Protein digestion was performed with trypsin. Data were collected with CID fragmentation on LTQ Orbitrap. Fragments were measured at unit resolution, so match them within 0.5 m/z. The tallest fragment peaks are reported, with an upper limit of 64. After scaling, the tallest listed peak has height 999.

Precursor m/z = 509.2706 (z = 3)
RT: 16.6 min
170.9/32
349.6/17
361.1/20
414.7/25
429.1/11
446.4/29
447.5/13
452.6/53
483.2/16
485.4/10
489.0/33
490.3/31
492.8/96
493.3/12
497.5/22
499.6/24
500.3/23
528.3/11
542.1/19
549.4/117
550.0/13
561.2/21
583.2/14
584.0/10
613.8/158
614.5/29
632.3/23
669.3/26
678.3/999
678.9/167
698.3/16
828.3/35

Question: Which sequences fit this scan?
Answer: AVEEIRPVAAEADR (confidence 99%)

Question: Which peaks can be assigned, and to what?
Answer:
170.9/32 [unknown]
349.6/17 [unknown]
361.1/20 [y3]
414.7/25 [y8(2+)]
429.1/11 [b4]
446.4/29 [unknown]
447.5/13 [unknown]
452.6/53 [y12(3+)]
483.2/16 [unknown]
485.4/10 [unknown]
489.0/33 [unknown]
490.3/31 [y4]
492.8/96 [y9(2+)]
493.3/12 [unknown]
497.5/22 [unknown]
499.6/24 [unknown]
500.3/23 [unknown]
528.3/11 [unknown]
542.1/19 [unknown]
549.4/117 [y10(2+)]
550.0/13 [unknown]
561.2/21 [y5]
583.2/14 [unknown]
584.0/10 [unknown]
613.8/158 [y11(2+)]
614.5/29 [unknown]
632.3/23 [y6]
669.3/26 [y12-18(2+)]
678.3/999 [y12(2+)]
678.9/167 [unknown]
698.3/16 [b6]
828.3/35 [y8]

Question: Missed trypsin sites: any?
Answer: Count: 0.